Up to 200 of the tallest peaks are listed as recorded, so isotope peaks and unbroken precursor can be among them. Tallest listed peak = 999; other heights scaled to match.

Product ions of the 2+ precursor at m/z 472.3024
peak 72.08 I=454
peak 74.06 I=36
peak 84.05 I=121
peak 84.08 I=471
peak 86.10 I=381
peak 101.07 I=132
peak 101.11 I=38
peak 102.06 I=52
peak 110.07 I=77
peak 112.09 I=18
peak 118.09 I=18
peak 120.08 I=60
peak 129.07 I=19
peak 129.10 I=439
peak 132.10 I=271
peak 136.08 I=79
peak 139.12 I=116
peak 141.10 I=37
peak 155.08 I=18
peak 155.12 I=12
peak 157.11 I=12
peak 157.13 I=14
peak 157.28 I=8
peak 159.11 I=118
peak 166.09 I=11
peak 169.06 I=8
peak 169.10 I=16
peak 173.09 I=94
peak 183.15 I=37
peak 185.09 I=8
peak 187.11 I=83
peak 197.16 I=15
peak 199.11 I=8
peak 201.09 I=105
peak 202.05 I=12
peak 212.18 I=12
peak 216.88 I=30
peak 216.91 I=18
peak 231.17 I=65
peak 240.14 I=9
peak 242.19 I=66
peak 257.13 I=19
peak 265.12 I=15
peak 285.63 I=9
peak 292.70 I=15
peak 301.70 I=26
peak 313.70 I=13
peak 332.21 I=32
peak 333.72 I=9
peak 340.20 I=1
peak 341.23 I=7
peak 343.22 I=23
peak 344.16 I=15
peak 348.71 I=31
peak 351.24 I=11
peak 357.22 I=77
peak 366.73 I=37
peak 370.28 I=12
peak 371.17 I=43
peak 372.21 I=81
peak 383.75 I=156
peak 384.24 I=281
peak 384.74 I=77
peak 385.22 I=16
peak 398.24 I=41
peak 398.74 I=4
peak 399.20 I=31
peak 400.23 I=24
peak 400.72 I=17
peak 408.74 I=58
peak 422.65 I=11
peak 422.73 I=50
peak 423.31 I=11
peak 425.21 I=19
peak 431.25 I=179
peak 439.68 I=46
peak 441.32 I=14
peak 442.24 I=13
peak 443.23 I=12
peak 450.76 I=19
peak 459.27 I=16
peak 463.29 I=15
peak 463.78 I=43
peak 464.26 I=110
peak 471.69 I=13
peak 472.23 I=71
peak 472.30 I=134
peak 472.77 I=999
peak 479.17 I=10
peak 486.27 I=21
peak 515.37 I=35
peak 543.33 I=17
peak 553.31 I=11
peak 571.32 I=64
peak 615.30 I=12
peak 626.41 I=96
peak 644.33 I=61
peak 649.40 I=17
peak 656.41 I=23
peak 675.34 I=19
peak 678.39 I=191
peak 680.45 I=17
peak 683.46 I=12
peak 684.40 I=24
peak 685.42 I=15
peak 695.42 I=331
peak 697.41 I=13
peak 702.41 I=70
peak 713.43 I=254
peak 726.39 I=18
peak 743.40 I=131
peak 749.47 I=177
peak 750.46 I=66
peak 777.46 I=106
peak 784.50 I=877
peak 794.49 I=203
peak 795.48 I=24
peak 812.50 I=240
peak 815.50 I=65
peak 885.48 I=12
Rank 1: KLKAGQSVI
Match probability: 99%
Elemental formula: C42H78N12O12
Monoisotopic mass: 942.5862 Da
Intensity explained: 36%
Protein match: Calponin-3 (CNN3, Q15417)
Protein positions: 156-164
Residues whose order the peaks leave open: G5-Q6
Fragment matches:
84.08,Imm-K-17
72.08,Imm-V
86.10,Imm-L/I
695.42,b(7)-18
132.10,y(1)
713.43,b(7)
812.50,b(8)
794.49,b(8)-18
101.07,Imm-Q
84.05,Imm-Q-17
626.41,b(6)
357.22,b(7)^2
702.41,y(7)
242.19,b(2)
231.17,y(2)
815.50,y(8)
398.24,b(8)-17^2
101.11,a(1)
348.71,b(7)-17^2
684.40,y(7)-18
257.13,int. AGQ
385.22,int. KAGQ
463.29,p-18^2
344.16,int. AGQS
441.32,b(4)
313.70,b(6)^2
370.28,b(3)
423.31,b(4)-18
398.74,b(8)-17^2 13C

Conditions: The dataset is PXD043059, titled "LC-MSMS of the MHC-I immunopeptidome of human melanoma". The origin of the sample is Homo sapiens. Sample conditions: extract: MHC class I immunoprecipitated peptides. Peptides analyzed as is, no protease digest. Note that the instrument was orbitrap.